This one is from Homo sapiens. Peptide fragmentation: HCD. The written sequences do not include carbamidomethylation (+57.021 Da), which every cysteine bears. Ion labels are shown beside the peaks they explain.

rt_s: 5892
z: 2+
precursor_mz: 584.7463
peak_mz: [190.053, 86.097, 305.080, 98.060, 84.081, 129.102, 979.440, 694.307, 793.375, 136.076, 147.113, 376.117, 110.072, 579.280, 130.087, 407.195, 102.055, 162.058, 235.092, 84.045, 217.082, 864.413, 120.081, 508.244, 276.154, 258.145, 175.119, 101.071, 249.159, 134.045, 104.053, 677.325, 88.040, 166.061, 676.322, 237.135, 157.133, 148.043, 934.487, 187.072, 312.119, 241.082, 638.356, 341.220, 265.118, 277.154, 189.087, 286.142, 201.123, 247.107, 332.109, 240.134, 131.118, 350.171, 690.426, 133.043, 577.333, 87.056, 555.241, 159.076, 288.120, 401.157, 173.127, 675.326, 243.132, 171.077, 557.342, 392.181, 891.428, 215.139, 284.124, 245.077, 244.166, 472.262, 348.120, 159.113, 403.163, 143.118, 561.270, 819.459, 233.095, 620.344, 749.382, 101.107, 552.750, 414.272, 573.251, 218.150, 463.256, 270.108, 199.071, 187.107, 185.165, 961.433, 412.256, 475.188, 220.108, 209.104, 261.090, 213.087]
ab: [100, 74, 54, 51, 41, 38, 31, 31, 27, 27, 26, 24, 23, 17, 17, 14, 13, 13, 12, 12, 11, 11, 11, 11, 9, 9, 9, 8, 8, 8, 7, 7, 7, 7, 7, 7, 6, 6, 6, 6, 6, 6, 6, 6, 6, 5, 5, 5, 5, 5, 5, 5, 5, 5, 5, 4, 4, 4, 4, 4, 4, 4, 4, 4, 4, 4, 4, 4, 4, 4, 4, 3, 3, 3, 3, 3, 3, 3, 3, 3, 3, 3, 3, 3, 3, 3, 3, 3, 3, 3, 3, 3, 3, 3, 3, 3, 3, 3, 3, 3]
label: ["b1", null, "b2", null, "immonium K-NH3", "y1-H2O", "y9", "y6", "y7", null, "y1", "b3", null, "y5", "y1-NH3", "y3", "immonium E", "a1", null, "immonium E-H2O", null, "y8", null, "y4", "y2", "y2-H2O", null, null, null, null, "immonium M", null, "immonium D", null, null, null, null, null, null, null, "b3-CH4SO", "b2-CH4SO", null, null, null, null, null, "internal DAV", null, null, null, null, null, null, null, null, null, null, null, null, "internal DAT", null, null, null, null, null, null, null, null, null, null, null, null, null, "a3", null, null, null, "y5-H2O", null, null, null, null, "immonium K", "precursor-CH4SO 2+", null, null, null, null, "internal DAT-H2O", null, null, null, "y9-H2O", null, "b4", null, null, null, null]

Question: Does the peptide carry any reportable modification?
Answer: Reportable modification: yes; acetylation on the N-terminus and oxidation on M1.

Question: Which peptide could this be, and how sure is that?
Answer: [Acetyl]-M[Oxidation]DAVDATMEK
Match confidence: almost certain, 99%

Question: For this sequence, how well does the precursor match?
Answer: Error in ppm: -0.6 (calculated m/z 584.7467).

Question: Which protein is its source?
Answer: Calcyphosin (CAPS, Q13938), residues 87 to 96.